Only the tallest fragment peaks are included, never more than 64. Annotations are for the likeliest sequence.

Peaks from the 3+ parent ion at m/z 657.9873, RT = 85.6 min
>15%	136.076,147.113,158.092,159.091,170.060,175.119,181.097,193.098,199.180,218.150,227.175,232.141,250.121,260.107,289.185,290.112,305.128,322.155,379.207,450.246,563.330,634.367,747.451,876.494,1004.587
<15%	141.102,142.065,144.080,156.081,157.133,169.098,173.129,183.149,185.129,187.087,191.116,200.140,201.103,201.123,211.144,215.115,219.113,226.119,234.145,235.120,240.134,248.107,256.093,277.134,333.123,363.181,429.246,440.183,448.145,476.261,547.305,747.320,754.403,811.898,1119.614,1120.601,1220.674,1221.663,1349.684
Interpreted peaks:
- y1 +R, 175.119
- y2 +G, 232.141
- y3 +F, 379.207
- y4 +A, 450.246
- y5 +I, 563.330
- y6 +A, 634.367
- y7 +L, 747.451
- y8 +E, 876.494
- y9 +K, 1004.587
- y10 +D, 1119.614
- y15++, 811.898
- y1-NH3, 158.092
- y2-NH3, 215.115
- a2, 322.155
- internal LA-CO, 157.133
- internal LA, 185.129
- internal AF-CO, 191.116
- internal AF, 219.113
- imm(Y), 136.076
- imm(W), 159.091
Best candidate: WYDGTETDKELAIAFGR
Match probability: 99%
Molecular formula: C89H130N22O29 | Mass error: +1.3 ppm | Matched intensity: 52% | Cleavages seen: 11 of 16 | Organism: Priestia megaterium | Stretches of unproven order: W1-Y2, D3-T7

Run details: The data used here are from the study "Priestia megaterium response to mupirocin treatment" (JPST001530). Species: Priestia megaterium NBRC 15308 = ATCC 14581. The sample: strain: NBRC 15308 (ATCC 14581). Proteins were subjected to digestion with trypsin. Spectra were acquired on Q Exactive.